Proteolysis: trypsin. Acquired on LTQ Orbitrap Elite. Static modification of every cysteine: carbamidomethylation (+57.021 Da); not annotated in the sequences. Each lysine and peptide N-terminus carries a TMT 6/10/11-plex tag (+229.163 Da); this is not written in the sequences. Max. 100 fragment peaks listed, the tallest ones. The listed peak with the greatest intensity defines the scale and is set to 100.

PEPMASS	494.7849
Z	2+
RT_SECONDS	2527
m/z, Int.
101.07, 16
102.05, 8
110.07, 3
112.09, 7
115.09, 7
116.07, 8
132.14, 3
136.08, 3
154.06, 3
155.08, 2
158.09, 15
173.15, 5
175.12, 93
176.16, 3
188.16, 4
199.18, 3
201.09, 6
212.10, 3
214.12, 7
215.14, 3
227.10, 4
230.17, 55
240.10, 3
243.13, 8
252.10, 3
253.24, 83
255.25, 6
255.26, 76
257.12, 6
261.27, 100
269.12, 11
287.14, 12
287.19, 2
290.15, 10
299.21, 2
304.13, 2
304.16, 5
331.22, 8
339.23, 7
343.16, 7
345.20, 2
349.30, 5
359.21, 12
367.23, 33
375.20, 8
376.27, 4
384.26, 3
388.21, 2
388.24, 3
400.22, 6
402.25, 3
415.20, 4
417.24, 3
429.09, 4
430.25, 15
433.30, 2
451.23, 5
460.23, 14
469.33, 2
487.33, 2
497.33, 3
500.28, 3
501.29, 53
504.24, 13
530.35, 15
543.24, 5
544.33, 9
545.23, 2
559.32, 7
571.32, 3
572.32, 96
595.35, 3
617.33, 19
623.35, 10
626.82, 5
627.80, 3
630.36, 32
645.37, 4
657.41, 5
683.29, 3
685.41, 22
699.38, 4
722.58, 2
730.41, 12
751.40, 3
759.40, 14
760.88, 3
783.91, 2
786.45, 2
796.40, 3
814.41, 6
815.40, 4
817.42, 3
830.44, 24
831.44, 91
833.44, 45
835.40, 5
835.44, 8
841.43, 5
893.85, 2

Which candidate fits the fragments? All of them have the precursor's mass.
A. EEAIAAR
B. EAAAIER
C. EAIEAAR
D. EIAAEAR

Candidate B. Matched fragment ions of the b and y series: 3 for A, 10 for B, 5 for C and 4 for D.

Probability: 0.95
Assignments: y1+ (175.12), y2+ (304.16), y3+ (417.24), y5+ (559.32), y6+ (630.36), b1+ (359.21), b2+ (430.25), b3+ (501.29), b4+ (572.32), b5+ (685.41), y1-NH3+ (158.09), y2-NH3+ (287.14), y3-NH3+ (400.22), a1+ (331.22), a2+ (402.25), a4+ (544.33), a5+ (657.41), AAA internal (214.12), Imm-E (102.05), Imm-R-NH3 (112.09), whole tag (230.17)